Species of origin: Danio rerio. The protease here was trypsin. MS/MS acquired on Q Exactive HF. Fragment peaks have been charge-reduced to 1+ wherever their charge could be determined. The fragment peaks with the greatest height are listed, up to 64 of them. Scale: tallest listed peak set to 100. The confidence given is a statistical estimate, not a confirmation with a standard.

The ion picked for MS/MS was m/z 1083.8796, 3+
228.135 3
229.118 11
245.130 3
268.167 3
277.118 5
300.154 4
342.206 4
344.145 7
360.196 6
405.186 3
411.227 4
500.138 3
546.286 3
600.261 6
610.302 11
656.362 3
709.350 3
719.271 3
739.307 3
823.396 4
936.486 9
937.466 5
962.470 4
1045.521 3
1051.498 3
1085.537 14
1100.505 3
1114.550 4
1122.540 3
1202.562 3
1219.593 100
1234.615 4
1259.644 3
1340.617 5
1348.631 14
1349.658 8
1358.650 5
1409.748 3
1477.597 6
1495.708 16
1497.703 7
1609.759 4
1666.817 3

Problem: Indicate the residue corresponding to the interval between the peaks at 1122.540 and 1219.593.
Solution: It works out to 97.053, which fits proline (P) (residue mass 97.053).

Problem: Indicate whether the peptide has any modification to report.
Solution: No, nothing to report.

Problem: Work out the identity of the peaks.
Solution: y4 (546.286), y5 (709.350), y6 (823.396), y7 (936.486), y8 (1051.498), y9 (1122.540), y10 (1219.593), y10²⁺ (610.302), y11 (1348.631), y12 (1495.708), y18²⁺ (1085.537), b2 (229.118), b3 (342.206), b6 (656.362), b12 (1358.650), y10-NH3 (1202.562), b4-H2O (411.227), internal-LN (228.135), internal-FE (277.118), internal-ADL (300.154)

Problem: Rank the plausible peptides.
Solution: DLLSLNPNNVDYLLGLFEPADLNYELER
Posterior probability: 99%